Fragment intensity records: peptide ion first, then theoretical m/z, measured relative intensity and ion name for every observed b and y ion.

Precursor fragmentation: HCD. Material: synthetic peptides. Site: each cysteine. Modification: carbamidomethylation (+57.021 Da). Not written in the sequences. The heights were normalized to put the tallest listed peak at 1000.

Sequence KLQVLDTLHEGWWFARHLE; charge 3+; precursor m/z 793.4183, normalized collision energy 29
148.060 <579> [y1] 242.186 <633> [b2] 261.145 <400> [y2] 370.245 <336> [b3] 398.203 <314> [y3] 469.313 <427> [b4]
479.748 <152> [y7++] 524.811 <676> [b9++] 554.305 <298> [y4] 582.397 <246> [b5] 589.332 <703> [b10++] 601.299 <216> [y9++]
617.843 <601> [b11++] 625.342 <499> [y5] 665.820 <126> [y10++] 710.883 <401> [b12++] 734.349 <437> [y11++] 772.410 <1000> [y6]
798.472 <167> [b7] 803.922 <133> [b13++] 841.415 <465> [y13++] 898.929 <288> [y14++] 911.556 <524> [b8] 955.471 <543> [y15++]
958.489 <841> [y7] 1005.005 <390> [y16++] 1048.615 <143> [b9] 1059.555 <163> [b17++] 1069.034 <551> [y17++] 1125.576 <257> [y18++]
1144.569 <196> [y8] 1201.590 <652> [y9] 1330.633 <326> [y10]

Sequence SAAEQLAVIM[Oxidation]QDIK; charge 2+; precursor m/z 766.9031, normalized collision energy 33
147.113 <179> [y1] 159.076 <525> [b2] 230.114 <514> [b3] 260.197 <193> [y2] 359.156 <330> [b4] 375.224 <124> [y3]
487.215 <180> [b5] 503.282 <215> [y4] 600.299 <146> [b6] 650.318 <450> [y5] 671.336 <98> [b7] 763.402 <625> [y6]
770.404 <52> [b8] 862.470 <564> [y7] 883.488 <15> [b9] 933.507 <1000> [y8] 1046.591 <449> [y9] 1174.650 <157> [y10]
1303.693 <45> [y11] 1374.730 <37> [y12]

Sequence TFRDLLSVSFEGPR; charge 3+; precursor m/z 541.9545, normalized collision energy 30
175.119 <66> [y1] 229.622 <6> [y4++] 249.123 <25> [b2] 260.629 <11> [b4++] 272.172 <34> [y2] 317.171 <23> [b5++]
329.193 <405> [y3] 346.672 <32> [y6++] 373.713 <14> [b6++] 405.224 <16> [b3] 417.229 <53> [b7++] 458.236 <395> [y4]
466.764 <13> [b8++] 496.264 <9> [y9++] 510.280 <37> [b9++] 520.251 <66> [b4] 552.806 <6> [y10++] 605.304 <429> [y5]
610.320 <9> [y11++] 633.336 <213> [b5] 688.370 <31> [y12++] 692.336 <1000> [y6] 746.420 <229> [b6] 791.405 <148> [y7]
833.452 <329> [b7] 878.437 <210> [y8] 932.520 <116> [b8] 1019.552 <57> [b9] 1166.620 <8> [b10]

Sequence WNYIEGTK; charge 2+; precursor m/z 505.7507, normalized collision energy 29
147.113 <180> [y1] 248.160 <87> [y2] 274.158 <4> [y5++] 301.130 <307> [b2] 305.182 <590> [y3] 355.690 <17> [y6++]
434.225 <562> [y4] 464.193 <65> [b3] 547.309 <624> [y5] 577.277 <13> [b4] 710.372 <1000> [y6] 824.415 <891> [y7]

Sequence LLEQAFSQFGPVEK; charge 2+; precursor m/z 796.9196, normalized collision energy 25
147.113 <330> [y1] 227.175 <737> [b2] 276.155 <293> [y2] 356.218 <263> [b3] 472.277 <390> [y4] 529.298 <458> [y5]
555.314 <276> [b5] 619.314 <216> [y11++] 676.366 <273> [y6] 683.836 <222> [y12++] 702.382 <317> [b6] 804.425 <206> [y7]
891.457 <666> [y8] 917.473 <174> [b8] 1038.526 <1000> [y9] 1109.563 <515> [y10] 1237.621 <308> [y11] 1366.664 <287> [y12]

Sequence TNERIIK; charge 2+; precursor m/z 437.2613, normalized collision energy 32
147.113 <615> [y1] 260.197 <130> [y2] 614.326 <1000> [b5] 727.410 <511> [b6]

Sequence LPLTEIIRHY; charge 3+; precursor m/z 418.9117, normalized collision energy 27
182.081 <77> [y1] 211.144 <215> [b2] 294.666 <10> [y4++] 319.140 <55> [y2] 324.228 <6> [b3] 351.208 <47> [y5++]
415.730 <41> [y6++] 425.276 <5> [b4] 466.253 <427> [y7++] 468.797 <7> [b8++] 475.241 <118> [y3] 522.795 <540> [y8++]
537.327 <12> [b9++] 554.318 <57> [b5] 571.322 <1000> [y9++] 588.325 <197> [y4] 667.403 <16> [b6] 701.409 <145> [y5]
830.452 <172> [y6] 931.500 <355> [y7] 936.588 <7> [b8] 1044.584 <65> [y8]

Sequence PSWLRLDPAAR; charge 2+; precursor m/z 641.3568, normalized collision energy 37
175.119 <190> [y1] 185.092 <27> [b2] 246.156 <12> [y2] 317.193 <7> [y3] 320.682 <2> [b5++] 371.171 <44> [b3]
377.224 <2> [b6++] 399.733 <5> [y7++] 414.246 <1000> [y4] 434.737 <21> [b7++] 483.264 <9> [b8++] 484.255 <13> [b4]
518.782 <7> [b9++] 529.273 <15> [y5] 549.314 <8> [y9++] 592.830 <8> [y10++] 640.357 <52> [b5] 642.357 <29> [y6]
753.441 <17> [b6] 868.468 <556> [b7] 911.542 <3> [y8] 965.520 <2> [b8] 1036.557 <16> [b9] 1107.595 <22> [b10]

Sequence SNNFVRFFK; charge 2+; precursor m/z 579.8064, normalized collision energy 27
147.113 <801> [y1] 202.082 <809> [b2] 294.181 <266> [y2] 316.125 <234> [b3] 441.250 <169> [y3] 463.194 <288> [b4]
479.269 <619> [y7++] 536.290 <556> [y8++] 597.351 <502> [y4] 696.419 <790> [y5] 718.363 <309> [b6] 843.488 <804> [y6]
865.432 <457> [b7] 957.531 <1000> [y7] 1012.500 <904> [b8]

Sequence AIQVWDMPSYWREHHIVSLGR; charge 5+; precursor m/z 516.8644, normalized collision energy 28
175.119 <8> [y1] 185.128 <69> [b2] 232.140 <5> [y2] 313.187 <216> [b3] 345.224 <5> [y3] 391.238 <80> [y7++]
412.255 <109> [b4] 432.257 <57> [y4] 459.767 <28> [y8++] 518.276 <21> [y12+++] 531.325 <132> [y5] 579.638 <1000> [y14+++]
598.335 <26> [b5] 602.339 <7> [y10++] 623.318 <116> [y15+++] 644.409 <63> [y6] 661.660 <115> [y16+++] 695.379 <17> [y11++]
713.362 <79> [b6] 723.686 <30> [y17+++] 776.910 <24> [y12++] 781.468 <9> [y7] 820.426 <49> [y13++] 844.402 <4> [b7]
868.953 <46> [y14++]

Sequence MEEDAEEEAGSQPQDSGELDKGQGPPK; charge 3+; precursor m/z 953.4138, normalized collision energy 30
244.166 <44> [y2] 261.090 <362> [b2] 341.218 <154> [y3] 390.133 <148> [b3] 398.240 <147> [y4] 505.160 <157> [b4]
576.197 <94> [b5] 583.320 <111> [y6] 606.815 <90> [y12++] 664.328 <71> [y13++] 705.240 <98> [b6] 711.415 <150> [y7]
776.884 <1000> [y15++] 826.442 <67> [y8] 884.429 <68> [y17++] 912.940 <418> [y18++] 939.526 <52> [y9] 948.458 <484> [y19++]
1012.980 <294> [y20++] 1077.501 <308> [y21++] 1125.590 <52> [y11] 1142.022 <164> [y22++] 1177.541 <154> [y23++] 1212.622 <163> [y12]
1235.054 <90> [y24++] 1299.576 <183> [y25++] 1327.649 <96> [y13] 1552.760 <315> [y15]

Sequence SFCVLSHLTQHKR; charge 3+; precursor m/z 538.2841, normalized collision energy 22
175.119 <25> [y1] 235.108 <156> [b2] 303.214 <6> [y2] 335.193 <7> [y5++] 395.138 <67> [b3] 440.273 <8> [y3]
494.207 <19> [b4] 503.781 <90> [y8++] 523.260 <39> [b9++] 560.323 <219> [y9++] 568.331 <11> [y4] 607.291 <11> [b5]
609.857 <303> [y10++] 669.379 <11> [y5] 689.872 <1000> [y11++] 694.323 <5> [b6] 719.867 <30> [b12++] 763.406 <18> [y12++]
782.463 <10> [y6]